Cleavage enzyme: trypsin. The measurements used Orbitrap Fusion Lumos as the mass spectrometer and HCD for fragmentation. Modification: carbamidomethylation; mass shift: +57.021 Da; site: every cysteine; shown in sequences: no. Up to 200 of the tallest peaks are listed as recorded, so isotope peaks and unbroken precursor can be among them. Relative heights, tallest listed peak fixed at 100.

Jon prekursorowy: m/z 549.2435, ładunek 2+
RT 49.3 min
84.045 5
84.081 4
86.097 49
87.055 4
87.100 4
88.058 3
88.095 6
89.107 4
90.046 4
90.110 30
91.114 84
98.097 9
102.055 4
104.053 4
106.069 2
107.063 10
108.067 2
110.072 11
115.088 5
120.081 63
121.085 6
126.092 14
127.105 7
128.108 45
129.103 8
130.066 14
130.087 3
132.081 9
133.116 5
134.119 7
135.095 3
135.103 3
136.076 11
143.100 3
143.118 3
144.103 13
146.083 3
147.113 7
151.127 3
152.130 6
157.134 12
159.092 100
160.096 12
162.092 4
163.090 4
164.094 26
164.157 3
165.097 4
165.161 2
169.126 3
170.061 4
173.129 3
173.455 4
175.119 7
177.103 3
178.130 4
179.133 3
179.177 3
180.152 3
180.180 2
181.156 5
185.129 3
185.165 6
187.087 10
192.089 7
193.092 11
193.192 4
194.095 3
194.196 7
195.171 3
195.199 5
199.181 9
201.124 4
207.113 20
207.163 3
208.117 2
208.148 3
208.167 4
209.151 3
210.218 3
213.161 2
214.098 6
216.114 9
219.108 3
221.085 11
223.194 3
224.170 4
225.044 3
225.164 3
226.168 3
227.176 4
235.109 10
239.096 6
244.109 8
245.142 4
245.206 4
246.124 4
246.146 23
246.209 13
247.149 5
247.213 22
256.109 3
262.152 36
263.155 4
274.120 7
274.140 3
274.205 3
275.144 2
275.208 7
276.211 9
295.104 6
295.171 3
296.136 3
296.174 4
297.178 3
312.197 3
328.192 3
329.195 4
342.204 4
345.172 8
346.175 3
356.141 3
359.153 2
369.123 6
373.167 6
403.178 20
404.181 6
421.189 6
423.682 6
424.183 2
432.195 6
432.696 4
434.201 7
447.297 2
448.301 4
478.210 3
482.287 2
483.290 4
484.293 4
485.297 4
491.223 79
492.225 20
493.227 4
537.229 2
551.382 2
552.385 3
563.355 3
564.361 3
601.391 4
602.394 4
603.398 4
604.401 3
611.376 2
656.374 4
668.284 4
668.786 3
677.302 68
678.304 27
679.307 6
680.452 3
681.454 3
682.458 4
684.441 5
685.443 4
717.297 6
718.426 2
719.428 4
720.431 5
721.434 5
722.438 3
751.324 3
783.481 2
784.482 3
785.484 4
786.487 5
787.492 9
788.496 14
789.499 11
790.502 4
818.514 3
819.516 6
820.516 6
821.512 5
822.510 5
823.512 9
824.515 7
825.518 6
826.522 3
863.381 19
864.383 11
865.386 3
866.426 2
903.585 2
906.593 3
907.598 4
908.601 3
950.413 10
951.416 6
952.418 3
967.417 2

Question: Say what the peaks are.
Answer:
* 159.09 = imm(W)
* 491.22 = y5
* 677.30 = y6
* 120.08 = imm(F)
* 262.15 = y2
* 678.30 = y6 13C
* 403.18 = b3-H2O
* 207.11 = a2
* 492.23 = y5 13C
* 863.38 = y7
* 160.10 = imm(W) 13C
* 864.38 = y7 13C
* 235.11 = b2
* 950.41 = y8
* 434.20 = y4
* 175.12 = y1
* 951.42 = y8 13C
* 432.20 = y7++
* 121.09 = imm(F) 13C
* 423.68 = y7-NH3++
* 404.18 = b3-H2O 13C
* 679.31 = y6 13C2
* 421.19 = b3
* 263.16 = y2 13C
* 432.70 = y7++ 13C
* 493.23 = y5 13C2
* 865.39 = y7 13C2
* 952.42 = y8 13C2
* 424.18 = y7-NH3++ 13C
* 208.12 = a2 13C

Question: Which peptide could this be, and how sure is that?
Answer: FSWWGGDSR
Probability correct: 99%

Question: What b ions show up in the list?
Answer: b2 and b3.

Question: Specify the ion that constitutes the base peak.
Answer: That's imm(W) at m/z 159.092, in other words the immonium ion of tryptophan.

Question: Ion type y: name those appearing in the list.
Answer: y1, y2, y4, y5, y6, y7 and y8.